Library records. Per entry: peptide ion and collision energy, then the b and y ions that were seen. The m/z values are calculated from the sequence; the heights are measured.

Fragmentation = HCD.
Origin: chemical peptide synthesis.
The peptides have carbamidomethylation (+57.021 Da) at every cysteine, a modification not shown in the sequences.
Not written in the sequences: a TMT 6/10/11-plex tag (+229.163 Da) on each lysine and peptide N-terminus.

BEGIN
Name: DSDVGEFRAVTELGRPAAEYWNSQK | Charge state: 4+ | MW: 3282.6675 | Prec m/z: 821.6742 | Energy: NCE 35
M/Z	rel. int.	assignment
345.197	31	b1
376.276	49	y1
432.229	9	b2
504.334	17	y2
547.256	97	b3
568.283	20	b8++
591.366	34	y3
603.801	6	b9++
621.325	14	b15+++
646.325	14	b4
653.335	6	b10++
703.346	23	b5
703.859	3	b11++
705.409	34	y4
744.048	11	b19+++
768.381	26	b12++
769.080	3	y18+++
818.103	54	y19+++
818.426	100	y12++
824.923	9	b13++
832.389	57	b6
853.433	9	b14++
860.429	3	b21+++
874.968	9	y13++
891.489	17	y5
898.443	6	b22+++
913.147	29	y22+++
931.484	6	b15++
939.489	6	y14++
979.457	6	b7
980.500	11	y24+++
990.013	9	y15++
1039.547	9	y16++
1054.552	11	y6
1075.066	11	y17++
1183.594	6	y7
1291.172	6	y20++
1422.721	6	y10
END

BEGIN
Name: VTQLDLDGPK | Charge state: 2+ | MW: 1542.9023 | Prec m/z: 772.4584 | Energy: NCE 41
M/Z	rel. int.	assignment
329.239	47	b1
376.276	27	y1
430.286	26	b2
473.328	23	y2
530.350	100	y3
558.345	29	b3
645.377	10	y4
671.429	8	b4
758.461	9	y5
786.456	33	b5
873.488	5	y6
899.540	3	b6
986.572	2	y7
1014.567	13	b7
1071.588	2	b8
1215.678	2	y9
END

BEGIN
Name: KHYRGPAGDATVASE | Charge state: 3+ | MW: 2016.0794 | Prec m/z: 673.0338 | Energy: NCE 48
M/Z	rel. int.	assignment
148.060	43	y1
235.092	34	y2
294.218	3	b1++
362.747	4	b2++
444.279	5	b3++
522.329	5	b4++
587.428	9	b1
599.366	2	b6++
634.885	2	b7++
663.396	4	b8++
720.909	100	b9++
724.487	4	b2
756.428	12	b10++
806.952	4	b11++
887.550	3	b3
1440.811	3	b9
END

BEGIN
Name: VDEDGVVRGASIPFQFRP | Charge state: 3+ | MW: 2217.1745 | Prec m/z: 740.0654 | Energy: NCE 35
M/Z	rel. int.	assignment
329.239	8	b1
444.266	25	b2
550.301	17	b8++
657.846	17	b11++
688.335	50	b4
714.388	33	b12++
745.357	17	b5
765.931	100	y14++
791.420	33	y6
823.444	8	y15++
836.449	17	b14++
844.425	17	b6
887.965	17	y16++
900.478	17	b15++
945.479	8	y17++
1119.595	17	y10
END